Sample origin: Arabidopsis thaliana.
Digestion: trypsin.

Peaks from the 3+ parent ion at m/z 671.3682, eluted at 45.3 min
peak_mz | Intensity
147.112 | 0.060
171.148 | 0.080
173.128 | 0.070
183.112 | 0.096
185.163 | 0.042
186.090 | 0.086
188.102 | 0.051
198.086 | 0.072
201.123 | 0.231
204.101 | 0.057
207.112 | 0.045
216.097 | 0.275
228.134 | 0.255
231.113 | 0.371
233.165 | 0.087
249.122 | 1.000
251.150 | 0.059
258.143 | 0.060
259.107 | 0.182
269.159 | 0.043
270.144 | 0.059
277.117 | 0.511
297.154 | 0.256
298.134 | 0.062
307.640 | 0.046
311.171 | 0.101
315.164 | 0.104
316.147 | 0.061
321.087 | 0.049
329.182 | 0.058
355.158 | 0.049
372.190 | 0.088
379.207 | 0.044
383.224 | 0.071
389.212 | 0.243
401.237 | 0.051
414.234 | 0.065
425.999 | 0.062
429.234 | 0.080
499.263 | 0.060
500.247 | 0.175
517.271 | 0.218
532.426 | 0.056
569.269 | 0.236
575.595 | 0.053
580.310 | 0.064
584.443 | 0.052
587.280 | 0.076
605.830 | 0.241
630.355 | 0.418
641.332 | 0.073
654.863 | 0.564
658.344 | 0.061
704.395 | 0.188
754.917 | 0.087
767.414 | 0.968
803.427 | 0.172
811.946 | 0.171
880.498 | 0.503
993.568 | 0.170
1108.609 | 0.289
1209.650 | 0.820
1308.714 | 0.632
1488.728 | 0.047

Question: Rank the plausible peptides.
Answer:
  EFLNTVVTDIIHLQNQK [90%]

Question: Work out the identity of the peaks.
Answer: y1 at 147.11, y3 at 389.21, y4 at 517.27, y5 at 630.36, y6 at 767.41, y7 at 880.50, y8 at 993.57, y9 at 1108.61, y10 at 1209.65, y11 at 1308.71, y11++ at 654.86, y12++ at 704.40, y13++ at 754.92, y14++ at 811.95, b2 at 277.12, b7 at 803.43, y2-NH3 at 258.14, y4-H2O at 499.26, y4-NH3 at 500.25, b2-H2O at 259.11, b3-H2O at 372.19, b5-H2O at 587.28, a2 at 249.12, int. TV-CO at 173.13, int. TV-H2O at 183.11, int. NT-CO at 188.10, int. NT-H2O at 198.09, int. TV at 201.12, int. NT at 216.10, int. LN at 228.13, int. IH at 251.15, int. NTV-H2O at 297.15, int. LNT-H2O at 311.17, int. NTV at 315.16, int. VTD at 316.15, int. LNT at 329.18, int. HLQ at 379.21, int. TVVT at 401.24, int. NTVV at 414.23, int. VTDI at 429.23

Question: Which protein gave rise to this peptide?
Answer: ABC transporter F family member 3 (ABCF3, Q8H0V6), residues 397 to 413; the same sequence is also encoded elsewhere (other genes: 2).